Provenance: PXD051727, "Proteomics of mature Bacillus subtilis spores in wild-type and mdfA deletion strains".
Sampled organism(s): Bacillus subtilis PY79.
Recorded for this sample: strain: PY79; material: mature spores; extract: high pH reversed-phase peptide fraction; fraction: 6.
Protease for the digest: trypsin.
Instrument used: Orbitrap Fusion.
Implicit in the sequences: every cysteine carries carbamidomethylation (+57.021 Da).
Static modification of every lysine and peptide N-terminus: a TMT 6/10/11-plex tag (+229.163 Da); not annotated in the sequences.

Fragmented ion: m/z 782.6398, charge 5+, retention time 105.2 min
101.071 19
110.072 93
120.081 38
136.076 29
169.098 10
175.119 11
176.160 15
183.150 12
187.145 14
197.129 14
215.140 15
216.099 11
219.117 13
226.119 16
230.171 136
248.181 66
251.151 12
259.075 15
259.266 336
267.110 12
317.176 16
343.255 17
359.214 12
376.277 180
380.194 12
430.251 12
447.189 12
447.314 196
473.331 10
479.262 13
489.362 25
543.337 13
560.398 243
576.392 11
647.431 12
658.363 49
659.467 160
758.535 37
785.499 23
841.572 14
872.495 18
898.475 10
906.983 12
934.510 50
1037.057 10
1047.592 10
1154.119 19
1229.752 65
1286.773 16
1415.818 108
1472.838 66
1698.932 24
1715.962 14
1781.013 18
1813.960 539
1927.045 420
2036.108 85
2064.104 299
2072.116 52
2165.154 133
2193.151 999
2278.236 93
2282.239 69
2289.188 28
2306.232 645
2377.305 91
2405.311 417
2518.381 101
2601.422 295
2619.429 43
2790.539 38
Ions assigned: 376.277 -> y1 +K | 447.314 -> y2 +A | 560.398 -> y3 +L | 659.467 -> y4 +V | 758.535 -> y5 +V | 359.214 -> b1 +E | 430.251 -> b2 +A | 543.337 -> b3 +I | 658.363 -> b4 +D | 872.495 -> b6 +TL | 1229.752 -> b7 +K | 1286.773 -> b8 +G | 1415.818 -> b9 +E | 1472.838 -> b10 +G | 1698.932 -> b12 +PE | 1813.960 -> b13 +D | 1927.045 -> b14 +L | 2064.104 -> b15 +H | 2193.151 -> b16 +E | 2306.232 -> b17 +L | 2405.311 -> b18 +V | 2518.381 -> b19 +L | 2619.429 -> b20 +T | 841.572 -> y6-CH4SO | 898.475 -> b13-H2O++ | 2289.188 -> b17-NH3 | 2601.422 -> b20-H2O | 2036.108 -> a15 | 2165.154 -> a16 | 2278.236 -> a17 | 2377.305 -> a18 | 187.145 -> int TL-CO | 197.129 -> int TL-H2O | 215.140 -> int TL | 216.099 -> int SQ | 251.151 -> int LH | 267.110 -> int HE | 380.194 -> int LHE | 479.262 -> int HELV | 101.071 -> immonium Q | 110.072 -> immonium H | 230.171 -> tag ion
Putative IDs:
- EAIDTLKGEGPEDLHELVLTLGSQM[Oxidation]VVLAK (confident, 99%)
Mods: oxidation on M25
Elemental formula: C165[13C]12H297N38[15N]3O54S
Theoretical neutral mass: 3908.1789 Da
Precursor error: -4.2 ppm
Explained intensity: 85%
Bond coverage: 23 of 29
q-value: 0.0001
Taxon: Bacillus subtilis